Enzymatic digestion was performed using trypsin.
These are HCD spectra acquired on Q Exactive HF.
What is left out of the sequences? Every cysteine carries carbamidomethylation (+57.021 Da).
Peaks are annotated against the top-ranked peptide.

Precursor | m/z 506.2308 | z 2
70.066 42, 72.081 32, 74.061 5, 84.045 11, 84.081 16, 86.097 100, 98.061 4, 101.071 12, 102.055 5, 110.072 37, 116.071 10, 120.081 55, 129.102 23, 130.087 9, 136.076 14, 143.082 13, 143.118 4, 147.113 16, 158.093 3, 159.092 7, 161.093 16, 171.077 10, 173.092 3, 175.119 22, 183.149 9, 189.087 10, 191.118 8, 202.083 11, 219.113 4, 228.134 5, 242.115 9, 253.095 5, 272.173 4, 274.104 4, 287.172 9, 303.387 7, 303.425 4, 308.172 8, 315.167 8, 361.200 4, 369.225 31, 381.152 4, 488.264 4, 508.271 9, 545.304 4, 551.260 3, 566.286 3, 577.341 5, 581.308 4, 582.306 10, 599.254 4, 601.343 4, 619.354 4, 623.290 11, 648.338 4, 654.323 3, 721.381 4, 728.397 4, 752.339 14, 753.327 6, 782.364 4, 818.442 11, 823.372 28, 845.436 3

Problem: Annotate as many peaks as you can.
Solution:
y1	175.119
y2	361.200
y3	508.271
y4	623.290
y5	752.339
y6	823.372
b2	189.087
y1-NH3	158.093
b2-H2O	171.077
b3-H2O	242.115
a2	161.093
Imm-T	74.061
Imm-E-H2O	84.045
Imm-E	102.055
Imm-F	120.081
Imm-W	159.092

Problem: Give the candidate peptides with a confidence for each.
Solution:
1. STAEDFWR, probability 99%

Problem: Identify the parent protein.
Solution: Receptor-type tyrosine-protein phosphatase zeta (PTPRZ1, P23471), residues 1806 to 1813.

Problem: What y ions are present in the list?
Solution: y1, y2, y3, y4, y5 and y6.